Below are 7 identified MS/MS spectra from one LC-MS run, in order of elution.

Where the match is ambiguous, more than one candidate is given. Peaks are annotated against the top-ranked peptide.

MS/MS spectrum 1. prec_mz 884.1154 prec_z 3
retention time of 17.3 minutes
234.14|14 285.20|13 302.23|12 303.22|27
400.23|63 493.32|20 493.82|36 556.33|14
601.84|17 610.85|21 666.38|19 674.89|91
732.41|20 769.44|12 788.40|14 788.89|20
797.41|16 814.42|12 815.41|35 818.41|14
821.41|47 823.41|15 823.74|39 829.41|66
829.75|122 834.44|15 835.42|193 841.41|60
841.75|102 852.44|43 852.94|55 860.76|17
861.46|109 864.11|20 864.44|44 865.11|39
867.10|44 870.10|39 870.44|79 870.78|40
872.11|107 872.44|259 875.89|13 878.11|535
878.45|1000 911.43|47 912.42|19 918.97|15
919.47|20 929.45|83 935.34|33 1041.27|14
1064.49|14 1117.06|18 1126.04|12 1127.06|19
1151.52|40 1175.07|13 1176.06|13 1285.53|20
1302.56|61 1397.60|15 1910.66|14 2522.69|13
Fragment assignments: 303.22 y2 +RK, 493.32 y7++, 674.89 y10++ +AYE, 732.41 y11++ +D, 861.46 y13++ +EE, 918.97 y14++ +D, 1126.04 y17++ +REE, 841.41 y19+++ +RD, 285.20 b2 +KR, 400.23 b3 +D, 556.33 b4 +R, 814.42 b6 +EE, 929.45 b7 +D, 1302.56 b10 +EED, 666.38 y10-NH3++, 852.44 y13-H2O++, 852.94 y13-NH3++, 1117.06 y17-H2O++, 1175.07 y18-NH3++, 911.43 b7-H2O, 912.42 b7-NH3, 1285.53 b10-NH3, 878.11 precursor-H2O+++, 878.45 precursor-NH3+++, 841.75 y19+++ M+1, 919.47 y14++ M+1
Top hit: KRDREEDEEDAYERRKLERK
Match confidence: 0.90
Next best: none close
Formula: C108H180N38O40
Share of listed intensity explained: 61%
Protein's organism: Homo sapiens
Order not shown by the fragments: A11-E13, R14-E18, R19-K20

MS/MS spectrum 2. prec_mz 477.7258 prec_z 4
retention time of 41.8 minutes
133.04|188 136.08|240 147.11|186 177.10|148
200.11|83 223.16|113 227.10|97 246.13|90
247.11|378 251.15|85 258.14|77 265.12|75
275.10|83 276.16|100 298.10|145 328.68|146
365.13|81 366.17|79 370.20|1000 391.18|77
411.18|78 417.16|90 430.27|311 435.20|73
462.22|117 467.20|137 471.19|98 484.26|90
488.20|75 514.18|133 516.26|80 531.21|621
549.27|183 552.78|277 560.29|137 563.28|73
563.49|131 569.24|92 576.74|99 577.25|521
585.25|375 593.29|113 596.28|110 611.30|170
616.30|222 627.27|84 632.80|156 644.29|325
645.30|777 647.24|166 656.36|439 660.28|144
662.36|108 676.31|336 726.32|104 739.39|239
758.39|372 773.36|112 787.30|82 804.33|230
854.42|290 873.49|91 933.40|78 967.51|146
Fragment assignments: 147.11 y1 +K, 739.39 y5, 370.20 y5++, 854.42 y6 +D, 967.51 y7 +I, 484.26 y7++, 552.78 y8++ +H, 632.80 y9++ +C[Carbamidomethyl], 200.11 b1 +[Carbamyl]-R, 417.16 b3 +C[Carbamidomethyl]G, 531.21 b4 +N, 644.29 b5 +I, 804.33 b6 +C[Carbamidomethyl], 471.19 b7++ +H, 585.25 b9++ +ID, 514.18 b4-NH3, 627.27 b5-NH3, 787.30 b6-NH3, 576.74 b9-NH3++, 616.30 a5, 366.17 int(HID), 411.18 int(IC[Carbamidomethyl]H), 593.29 int(LRYC[Carbamidomethyl]), 133.04 imm. C(cam), 136.08 imm. Y
Top hit: [Carbamyl]-RC[Carbamidomethyl]GNIC[Carbamidomethyl]HIDLRYC[Carbamidomethyl]K
Match confidence: 0.99
Next best: none close
Formula: C77H126N28O23S3
Share of listed intensity explained: 45%
Protein's organism: Homo sapiens
Order not shown by the fragments: C2-G3, L10-C13

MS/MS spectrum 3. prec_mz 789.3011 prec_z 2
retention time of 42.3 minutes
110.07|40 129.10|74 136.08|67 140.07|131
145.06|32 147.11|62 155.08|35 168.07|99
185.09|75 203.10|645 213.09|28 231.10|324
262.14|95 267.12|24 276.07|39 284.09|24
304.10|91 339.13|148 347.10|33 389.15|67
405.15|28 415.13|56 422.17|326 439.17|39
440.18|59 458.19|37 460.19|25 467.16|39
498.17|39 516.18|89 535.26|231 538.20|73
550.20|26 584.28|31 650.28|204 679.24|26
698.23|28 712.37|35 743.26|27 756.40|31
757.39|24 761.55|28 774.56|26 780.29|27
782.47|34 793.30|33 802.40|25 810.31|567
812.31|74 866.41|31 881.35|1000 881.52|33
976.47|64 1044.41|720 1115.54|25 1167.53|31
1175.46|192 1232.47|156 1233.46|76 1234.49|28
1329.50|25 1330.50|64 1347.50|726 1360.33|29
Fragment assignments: 147.11 y1 +K, 262.14 y2 +D, 422.17 y3 +C[Carbamidomethyl], 535.26 y4 +L, 650.28 y5 +D, 810.31 y6 +C[Carbamidomethyl], 881.35 y7 +A, 1044.41 y8 +Y, 1175.46 y9 +M, 1232.47 y10 +G, 1347.50 y11 +N[Deamidated], 231.10 b2 +TE, 129.10 y1-H2O, 405.15 y3-NH3, 1329.50 y11-H2O, 213.09 b2-H2O, 516.18 b5-H2O, 679.24 b6-H2O, 203.10 a2, 276.07 int(C[Carbamidomethyl]D), 304.10 int(N[Deamidated]GM), 347.10 int(AC[Carbamidomethyl]D), 389.15 int(C[Carbamidomethyl]DL), 460.19 int(AC[Carbamidomethyl]DL), 467.16 int(N[Deamidated]GMY), 136.08 imm. Y
Top hit: TEN[Deamidated]GMYAC[Carbamidomethyl]DLC[Carbamidomethyl]DK
Match confidence: 0.99
Next best: none close
Formula: C62H96N16O26S3
Share of listed intensity explained: 77%
Protein's organism: Homo sapiens
Order not shown by the fragments: T1-E2

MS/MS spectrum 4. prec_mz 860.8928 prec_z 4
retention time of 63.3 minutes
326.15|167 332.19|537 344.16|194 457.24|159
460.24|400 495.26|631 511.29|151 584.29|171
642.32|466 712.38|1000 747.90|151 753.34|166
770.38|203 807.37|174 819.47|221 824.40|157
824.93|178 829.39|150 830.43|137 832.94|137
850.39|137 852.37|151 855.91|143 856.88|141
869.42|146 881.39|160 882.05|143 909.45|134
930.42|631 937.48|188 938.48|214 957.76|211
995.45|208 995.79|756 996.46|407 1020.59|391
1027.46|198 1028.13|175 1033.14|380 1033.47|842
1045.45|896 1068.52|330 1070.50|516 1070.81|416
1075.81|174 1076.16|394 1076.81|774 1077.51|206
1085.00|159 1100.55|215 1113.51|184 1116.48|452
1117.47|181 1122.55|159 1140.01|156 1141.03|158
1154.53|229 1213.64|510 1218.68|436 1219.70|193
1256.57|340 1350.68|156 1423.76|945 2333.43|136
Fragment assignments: 332.19 y3 +GQK, 495.26 y4 +Y, 642.32 y5 +F, 770.38 y6 +Q, 930.42 y7 +C[Carbamidomethyl], 1045.45 y8 +D, 1116.48 y9 +A, 881.39 y22+++, 957.76 y24+++ +ND, 995.45 y25+++ +I, 1033.14 y26+++ +L, 1075.81 y27+++ +Q, 344.16 b3 +NTQ, 457.24 b4 +L, 753.34 y6-NH3, 326.15 b3-H2O, 937.48 b16-H2O++, 1154.53 b20-NH3++, 1033.47 y26+++ M+1
Top hit: NTQLINDGFQRFRATEDC[Carbamidomethyl]GTADC[Carbamidomethyl]QFYGQK
Match confidence: 0.90
Next best: none close
Formula: C145H218N44O50S2
Share of listed intensity explained: 35%
Protein's organism: Homo sapiens
Order not shown by the fragments: N1-T2, N6-D7, G8-T20, G27-K29

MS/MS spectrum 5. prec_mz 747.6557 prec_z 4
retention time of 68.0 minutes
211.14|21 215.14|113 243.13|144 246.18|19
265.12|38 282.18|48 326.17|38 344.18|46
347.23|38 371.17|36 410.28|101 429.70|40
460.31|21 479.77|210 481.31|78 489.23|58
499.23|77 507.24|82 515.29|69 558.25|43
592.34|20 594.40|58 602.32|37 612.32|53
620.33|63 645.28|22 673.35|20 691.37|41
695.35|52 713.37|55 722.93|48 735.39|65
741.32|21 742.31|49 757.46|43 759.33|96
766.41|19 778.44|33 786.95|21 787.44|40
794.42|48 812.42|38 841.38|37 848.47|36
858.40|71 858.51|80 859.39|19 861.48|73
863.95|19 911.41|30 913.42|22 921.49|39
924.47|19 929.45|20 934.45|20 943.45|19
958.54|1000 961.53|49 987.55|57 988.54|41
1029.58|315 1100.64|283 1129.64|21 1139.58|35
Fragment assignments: 246.18 y2 +VK, 347.23 y3 +T, 460.31 y4 +I, 861.48 y7 +LC[Carbamidomethyl]Q, 958.54 y8 +P, 479.77 y8++, 1029.58 y9 +A, 515.29 y9++, 243.13 b2 +IE, 344.18 b3 +T, 507.24 b4 +Y, 620.33 b5 +I, 691.37 b6 +A, 987.55 b9 +KPA, 1100.64 b10 +L, 326.17 b3-H2O, 489.23 b4-H2O, 602.32 b5-H2O, 863.95 b17-H2O++, 215.14 a2, 211.14 int(LP), 265.12 int(TY), 282.18 int(PAL), 410.28 int(IAKP), 499.23 int(PLC[Carbamidomethyl]Q), 558.25 int(PGTSTN), 612.32 int(PLC[Carbamidomethyl]QI), 713.37 int(PLC[Carbamidomethyl]QIT)
Top hit: IETYIAKPALPGTSTNSNVAPLC[Carbamidomethyl]QITVK selected as M+1
Match confidence: 0.90
Next best: none close
Formula: C132H220N34O42S
Share of listed intensity explained: 69%
Protein's organism: Homo sapiens
Order not shown by the fragments: I1-E2, K7-A9, P11-V19, L22-Q24, V27-K28

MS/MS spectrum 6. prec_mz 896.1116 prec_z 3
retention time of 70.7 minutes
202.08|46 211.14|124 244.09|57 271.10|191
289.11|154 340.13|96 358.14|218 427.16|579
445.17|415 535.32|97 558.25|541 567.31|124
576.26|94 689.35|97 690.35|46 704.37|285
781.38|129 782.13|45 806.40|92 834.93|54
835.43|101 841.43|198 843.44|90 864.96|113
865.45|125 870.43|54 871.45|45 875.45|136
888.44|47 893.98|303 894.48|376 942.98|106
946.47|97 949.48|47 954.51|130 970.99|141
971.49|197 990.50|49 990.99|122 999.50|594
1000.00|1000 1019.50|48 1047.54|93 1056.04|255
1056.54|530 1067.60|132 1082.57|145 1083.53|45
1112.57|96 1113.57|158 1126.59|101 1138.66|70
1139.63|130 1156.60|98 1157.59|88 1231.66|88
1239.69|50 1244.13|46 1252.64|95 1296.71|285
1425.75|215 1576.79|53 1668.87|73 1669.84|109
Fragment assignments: 567.31 y5, 704.37 y6 +H, 841.43 y7 +H, 954.51 y8 +L, 1067.60 y9 +L, 1239.69 y11 +TA, 1296.71 y12 +G, 1425.75 y13 +E, 1668.87 y15 +GW, 834.93 y15++, 970.99 y19++, 999.50 y20++ +G, 1056.04 y21++ +I, 1112.57 y22++ +L, 202.08 b2 +[Carbamyl]-AS, 289.11 b3 +S, 576.26 b6 +SSL, 689.35 b7 +I, 990.50 y20-H2O++, 990.99 y20-NH3++, 1047.54 y21-NH3++, 271.10 b3-H2O, 358.14 b4-H2O, 445.17 b5-H2O, 558.25 b6-H2O, 835.43 y15++ M+1, 971.49 y19++ M+1, 1000.00 y20++ M+1, 1056.54 y21++ M+1
Top hit: [Carbamyl]-ASSSSLIGGSGAGWEGTALLHHGSYIK
Match confidence: 0.99
Next best: none close
Formula: C117H180N34O39
Share of listed intensity explained: 61%
Protein's organism: Homo sapiens
Order not shown by the fragments: A1-S2, G9-A12, G13-W14, T17-A18, G23-K27

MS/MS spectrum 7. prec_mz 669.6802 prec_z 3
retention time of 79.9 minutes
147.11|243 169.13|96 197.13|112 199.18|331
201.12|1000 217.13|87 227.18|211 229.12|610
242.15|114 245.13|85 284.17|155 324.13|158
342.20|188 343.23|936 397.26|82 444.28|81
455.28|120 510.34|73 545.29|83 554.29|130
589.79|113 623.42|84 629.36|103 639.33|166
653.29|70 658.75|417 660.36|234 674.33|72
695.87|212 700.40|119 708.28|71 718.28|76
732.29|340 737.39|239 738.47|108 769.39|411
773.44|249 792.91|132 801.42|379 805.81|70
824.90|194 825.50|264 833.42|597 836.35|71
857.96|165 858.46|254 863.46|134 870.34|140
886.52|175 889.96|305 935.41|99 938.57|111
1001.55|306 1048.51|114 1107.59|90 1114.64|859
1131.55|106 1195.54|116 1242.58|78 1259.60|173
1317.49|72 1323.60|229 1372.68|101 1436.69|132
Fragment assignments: 147.11 y1 +K, 343.23 y3 +PV, 545.29 y5 +SD, 674.33 y6 +E, 589.79 y10++, 695.87 y12++ +LV, 769.39 y13++ +M[Oxidation], 833.42 y14++ +Q, 889.96 y15++ +I, 229.12 b2 +DL, 342.20 b3 +I, 737.39 y13-CH4SO++, 801.42 y14-CH4SO++, 824.90 y14-NH3++, 857.96 y15-CH4SO++, 201.12 a2, 858.46 y15-CH4SO++ M+1
Top hit: DLIQM[Oxidation]LVQRGYESDPVK
Match confidence: 0.99
Next best: none close
Formula: C87H143N23O29S
Share of listed intensity explained: 45%
Protein's organism: Homo sapiens
Order not shown by the fragments: D1-L2, L6-V7, Q8-Y11, S13-D14, P15-V16

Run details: The sample is from Homo sapiens. Recorded for this sample: strain: U2OS; treatment: untreated; time: 0 h; extract: His10-SUMO-2 conjugate purification (denaturing). Proteolysis: trypsin. The method of fragmentation was HCD.